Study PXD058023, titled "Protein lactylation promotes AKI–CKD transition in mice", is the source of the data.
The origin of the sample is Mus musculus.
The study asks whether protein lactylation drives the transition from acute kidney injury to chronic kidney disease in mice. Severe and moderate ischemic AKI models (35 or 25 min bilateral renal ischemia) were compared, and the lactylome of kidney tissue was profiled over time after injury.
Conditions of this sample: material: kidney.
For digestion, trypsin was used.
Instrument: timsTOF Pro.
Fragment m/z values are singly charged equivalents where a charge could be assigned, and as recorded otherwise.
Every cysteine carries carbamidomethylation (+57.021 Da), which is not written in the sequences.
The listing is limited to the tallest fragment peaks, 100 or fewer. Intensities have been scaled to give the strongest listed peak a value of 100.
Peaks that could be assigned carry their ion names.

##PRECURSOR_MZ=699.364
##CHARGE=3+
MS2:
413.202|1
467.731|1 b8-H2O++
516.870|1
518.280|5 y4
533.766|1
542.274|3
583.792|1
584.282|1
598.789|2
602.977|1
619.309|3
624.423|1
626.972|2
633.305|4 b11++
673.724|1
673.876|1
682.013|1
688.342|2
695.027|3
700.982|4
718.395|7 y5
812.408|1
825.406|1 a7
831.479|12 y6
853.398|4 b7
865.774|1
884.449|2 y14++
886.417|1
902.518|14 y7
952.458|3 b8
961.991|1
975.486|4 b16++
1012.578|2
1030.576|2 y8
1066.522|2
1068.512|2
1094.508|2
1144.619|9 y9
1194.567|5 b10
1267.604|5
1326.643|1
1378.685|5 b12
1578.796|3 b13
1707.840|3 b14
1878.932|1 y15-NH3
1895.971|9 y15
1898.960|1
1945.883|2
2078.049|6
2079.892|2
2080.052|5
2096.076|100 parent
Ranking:
1. TVQQHQMVNQALK(lac)EEIK (prob. 0.90)
PTMs: lactylation on K13
Formula: C89H150N26O30S
Cleavages seen: 11 of 16
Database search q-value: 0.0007
Protein's organism: Mus musculus
Order taken from the database: T1-V2, Q4-M7, E15-I16